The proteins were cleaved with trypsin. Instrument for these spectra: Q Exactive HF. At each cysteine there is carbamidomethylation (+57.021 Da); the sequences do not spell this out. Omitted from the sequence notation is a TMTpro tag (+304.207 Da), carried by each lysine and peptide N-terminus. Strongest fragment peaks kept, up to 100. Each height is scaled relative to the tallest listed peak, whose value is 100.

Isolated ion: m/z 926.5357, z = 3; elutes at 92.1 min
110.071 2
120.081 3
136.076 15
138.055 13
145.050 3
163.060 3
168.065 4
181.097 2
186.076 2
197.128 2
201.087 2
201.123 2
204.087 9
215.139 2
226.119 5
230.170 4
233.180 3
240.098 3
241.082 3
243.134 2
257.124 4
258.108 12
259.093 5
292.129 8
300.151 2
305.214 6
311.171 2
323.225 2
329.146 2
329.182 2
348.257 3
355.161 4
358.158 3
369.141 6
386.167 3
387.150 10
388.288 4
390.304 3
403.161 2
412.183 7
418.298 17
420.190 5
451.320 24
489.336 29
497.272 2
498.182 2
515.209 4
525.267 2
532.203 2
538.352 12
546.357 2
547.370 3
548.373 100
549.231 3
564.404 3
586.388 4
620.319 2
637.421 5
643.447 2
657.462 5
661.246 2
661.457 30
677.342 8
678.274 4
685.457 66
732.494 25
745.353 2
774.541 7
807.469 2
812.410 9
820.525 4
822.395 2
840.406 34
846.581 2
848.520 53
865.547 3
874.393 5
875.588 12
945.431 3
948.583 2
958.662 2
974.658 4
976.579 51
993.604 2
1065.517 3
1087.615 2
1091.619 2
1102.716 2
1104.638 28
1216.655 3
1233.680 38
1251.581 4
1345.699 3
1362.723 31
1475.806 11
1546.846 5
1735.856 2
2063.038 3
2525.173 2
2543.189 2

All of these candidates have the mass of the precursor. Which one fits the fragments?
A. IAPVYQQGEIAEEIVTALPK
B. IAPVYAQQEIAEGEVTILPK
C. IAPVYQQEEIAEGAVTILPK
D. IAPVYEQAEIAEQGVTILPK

Option C.

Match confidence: high, 99%
Ions assigned:
- 451.320: y1 +K
- 548.373: y2 +P
- 661.457: y3 +L
- 774.541: y4 +I
- 875.588: y5 +T
- 974.658: y6 +V
- 1102.716: y8 +GA
- 418.298: b1 +I
- 489.336: b2 +A
- 586.388: b3 +P
- 685.457: b4 +V
- 848.520: b5 +Y
- 976.579: b6 +Q
- 1104.638: b7 +Q
- 1233.680: b8 +E
- 1362.723: b9 +E
- 1475.806: b10 +I
- 1546.846: b11 +A
- 643.447: y3-H2O
- 1087.615: b7-NH3
- 1216.655: b8-NH3
- 1345.699: b9-NH3
- 390.304: a1
- 657.462: a4
- 820.525: a5
- 948.583: a6
- 197.128: internal PV
- 201.087: internal AE
- 201.123: internal VT
- 215.139: internal TI
- 240.098: internal QE-H2O
- 241.082: internal EE-H2O
- 243.134: internal EI
- 257.124: internal QQ
- 258.108: internal QE
- 259.093: internal EE
- 292.129: internal YQ
- 329.146: internal AEGA
- 329.182: internal GAVT
- 369.141: internal QEE-H2O
- 386.167: internal QQE
- 387.150: internal QEE
- 420.190: internal YQQ
- 515.209: internal QQEE
- 549.231: internal YQQE
- 745.353: internal PVYQQE
- 136.076: imm Y
- 305.214: intact tag